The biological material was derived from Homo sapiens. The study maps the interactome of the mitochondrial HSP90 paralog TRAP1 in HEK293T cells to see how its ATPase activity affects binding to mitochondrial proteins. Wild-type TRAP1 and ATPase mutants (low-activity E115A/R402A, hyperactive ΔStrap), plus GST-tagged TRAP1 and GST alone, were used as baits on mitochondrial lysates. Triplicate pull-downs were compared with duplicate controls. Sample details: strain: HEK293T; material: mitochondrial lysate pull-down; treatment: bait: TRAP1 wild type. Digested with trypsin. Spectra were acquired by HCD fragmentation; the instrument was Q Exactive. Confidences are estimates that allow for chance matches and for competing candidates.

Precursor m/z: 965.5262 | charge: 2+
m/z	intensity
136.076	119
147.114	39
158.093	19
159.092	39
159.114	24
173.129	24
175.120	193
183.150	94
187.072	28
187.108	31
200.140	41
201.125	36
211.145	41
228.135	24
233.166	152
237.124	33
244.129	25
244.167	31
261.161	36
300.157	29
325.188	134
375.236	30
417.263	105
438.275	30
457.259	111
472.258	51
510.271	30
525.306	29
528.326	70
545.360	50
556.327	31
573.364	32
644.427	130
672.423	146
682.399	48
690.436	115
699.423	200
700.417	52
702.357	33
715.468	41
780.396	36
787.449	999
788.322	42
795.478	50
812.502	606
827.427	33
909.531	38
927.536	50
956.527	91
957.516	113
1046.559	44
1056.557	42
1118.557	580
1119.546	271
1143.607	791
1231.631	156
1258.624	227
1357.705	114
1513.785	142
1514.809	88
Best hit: FIRGVVDSEDIPLNLSR
Conf.: 0.50
Not ruled out: FIRGVVDSEDLPLNISR, 0.50
Ion assignments for the first candidate:
136.076	119	?
147.114	39	?
158.093	19	y1-NH3
159.092	39	?
159.114	24	?
173.129	24	LS-CO internal
175.120	193	y1
183.150	94	IP-CO internal
187.072	28	?
187.108	31	?
200.140	41	LN-CO internal
201.125	36	LS internal
211.145	41	IP internal
228.135	24	LN internal
233.166	152	a2
237.124	33	?
244.129	25	?
244.167	31	?
261.161	36	b2
300.157	29	?
325.188	134	PLN internal
375.236	30	y3
417.263	105	b3
438.275	30	IPLN internal
457.259	111	b4-NH3
472.258	51	y4-NH3
510.271	30	?
525.306	29	PLNLS internal
528.326	70	?
545.360	50	?
556.327	31	b5-NH3
573.364	32	?
644.427	130	a6
672.423	146	b6
682.399	48	y6-NH3
690.436	115	?
699.423	200	y6
700.417	52	?
702.357	33	?
715.468	41	?
780.396	36	?
787.449	999	b7
788.322	42	?
795.478	50	y7-NH3
812.502	606	y7
827.427	33	?
909.531	38	y8-H2O
927.536	50	y8
956.527	91	parent-H2O(2+)
957.516	113	?
1046.559	44	?
1056.557	42	?
1118.557	580	b10
1119.546	271	?
1143.607	791	y10
1231.631	156	b11
1258.624	227	y11
1357.705	114	y12
1513.785	142	y14
1514.809	88	?